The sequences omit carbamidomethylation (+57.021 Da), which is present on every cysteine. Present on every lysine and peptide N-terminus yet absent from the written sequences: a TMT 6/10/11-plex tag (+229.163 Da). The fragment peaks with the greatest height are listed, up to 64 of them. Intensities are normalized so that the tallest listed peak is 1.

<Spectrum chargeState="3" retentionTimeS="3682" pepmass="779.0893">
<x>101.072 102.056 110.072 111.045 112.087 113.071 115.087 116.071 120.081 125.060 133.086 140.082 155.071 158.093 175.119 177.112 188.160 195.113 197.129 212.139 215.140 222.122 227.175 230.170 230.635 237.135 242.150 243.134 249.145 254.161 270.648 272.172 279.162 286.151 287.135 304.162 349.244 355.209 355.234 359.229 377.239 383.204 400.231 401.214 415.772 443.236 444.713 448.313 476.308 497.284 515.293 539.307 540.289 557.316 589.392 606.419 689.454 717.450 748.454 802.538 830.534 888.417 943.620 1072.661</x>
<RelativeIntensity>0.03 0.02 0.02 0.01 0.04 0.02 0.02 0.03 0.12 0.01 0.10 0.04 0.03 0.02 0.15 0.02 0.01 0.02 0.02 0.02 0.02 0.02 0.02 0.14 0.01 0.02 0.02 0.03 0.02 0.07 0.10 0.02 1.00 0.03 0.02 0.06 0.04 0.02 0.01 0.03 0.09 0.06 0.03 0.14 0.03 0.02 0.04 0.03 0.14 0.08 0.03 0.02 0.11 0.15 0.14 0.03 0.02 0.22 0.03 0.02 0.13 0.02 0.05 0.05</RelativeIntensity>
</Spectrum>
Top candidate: FVLQLLELFDSEDPRER
Probability correct: 99%
Competing matches: none
Calculated mass: 2334.2423 Da; Mass error: +1.6 ppm; Matched intensity: 80%; Observed mass: 2334.246 Da; Order taken from the database: L8-D10, S11-D13
Fragment matches:
m/z 175.119: y1
m/z 304.162: y2
m/z 230.635: y3++
m/z 557.316: y4
m/z 279.162: y4++
m/z 888.417: y7
m/z 444.713: y7++
m/z 377.239: b1
m/z 476.308: b2
m/z 589.392: b3
m/z 717.450: b4
m/z 830.534: b5
m/z 943.620: b6
m/z 1072.661: b7
m/z 158.093: y1-NH3
m/z 286.151: y2-H2O
m/z 287.135: y2-NH3
m/z 443.236: y3-NH3
m/z 222.122: y3-NH3++
m/z 539.307: y4-H2O
m/z 540.289: y4-NH3
m/z 270.648: y4-NH3++
m/z 349.244: a1
m/z 448.313: a2
m/z 689.454: a4
m/z 802.538: a5
m/z 215.140: int. LE-CO
m/z 227.175: int. LL
m/z 242.150: int. LQ
m/z 243.134: int. LE
m/z 254.161: int. PR
m/z 355.234: int. LQL
m/z 383.204: int. PRE
m/z 101.072: immonium Q
m/z 102.056: immonium E
m/z 112.087: immonium R-NH3
m/z 120.081: immonium F
m/z 230.170: cleaved tag

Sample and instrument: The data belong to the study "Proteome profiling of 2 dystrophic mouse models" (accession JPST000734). In terms of species, the sample is from Mus musculus. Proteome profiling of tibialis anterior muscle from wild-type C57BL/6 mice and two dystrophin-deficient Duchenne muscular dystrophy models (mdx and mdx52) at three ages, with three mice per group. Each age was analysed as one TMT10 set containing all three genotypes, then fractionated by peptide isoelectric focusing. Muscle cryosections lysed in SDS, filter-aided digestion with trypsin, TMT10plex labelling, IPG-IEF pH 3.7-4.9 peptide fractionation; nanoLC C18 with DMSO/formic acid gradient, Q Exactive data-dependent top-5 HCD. Sample conditions: strain: C57BL/6 background; material: tibialis anterior muscle; health: mixed: healthy and Duchenne muscular dystrophy models; time: 16 weeks of age; multiplexed genotypes: wild type, mdx, mdx52 (3 mice each); fraction: IEF fraction 31. The proteins had been digested by trypsin. The measurements used Q Exactive as the mass spectrometer and HCD for fragmentation.